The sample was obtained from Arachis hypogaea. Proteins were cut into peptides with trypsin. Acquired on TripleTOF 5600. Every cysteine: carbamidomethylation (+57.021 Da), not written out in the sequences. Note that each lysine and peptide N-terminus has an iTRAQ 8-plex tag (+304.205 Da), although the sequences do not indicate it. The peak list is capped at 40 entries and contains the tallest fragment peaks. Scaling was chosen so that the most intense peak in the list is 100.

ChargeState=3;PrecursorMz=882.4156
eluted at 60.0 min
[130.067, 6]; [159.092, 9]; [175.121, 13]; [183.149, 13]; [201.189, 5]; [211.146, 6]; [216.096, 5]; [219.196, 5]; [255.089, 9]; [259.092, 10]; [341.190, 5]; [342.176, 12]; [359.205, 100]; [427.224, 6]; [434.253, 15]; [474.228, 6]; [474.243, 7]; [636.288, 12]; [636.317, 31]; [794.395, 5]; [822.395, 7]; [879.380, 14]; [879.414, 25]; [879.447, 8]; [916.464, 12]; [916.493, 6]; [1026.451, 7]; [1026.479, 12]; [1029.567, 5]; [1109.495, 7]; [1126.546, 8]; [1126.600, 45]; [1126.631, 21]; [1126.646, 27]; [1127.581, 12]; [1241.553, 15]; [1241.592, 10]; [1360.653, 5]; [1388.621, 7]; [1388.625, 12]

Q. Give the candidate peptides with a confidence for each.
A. {"ESDWGFTNFMPLSELLDPSR": 0.99}

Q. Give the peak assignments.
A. 159.092 = W immonium, 175.121 = y1, 183.149 = int. PL-28, 211.146 = int. PL, 216.096 = int. TN, 341.190 = y3-18, 342.176 = y3-17, 359.205 = y3, 427.224 = int. PLSE, 434.253 = b1, 474.228 = y4, 636.317 = b3, 794.395 = a4, 822.395 = b4, 879.414 = b5, 916.464 = y8, 1026.479 = b6, 1029.567 = y9, 1109.495 = b7-18, 1126.600 = y10, 1241.592 = b8, 1360.653 = a9, 1388.625 = b9

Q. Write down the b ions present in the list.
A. b1, b3, b4, b5, b6, b8 and b9.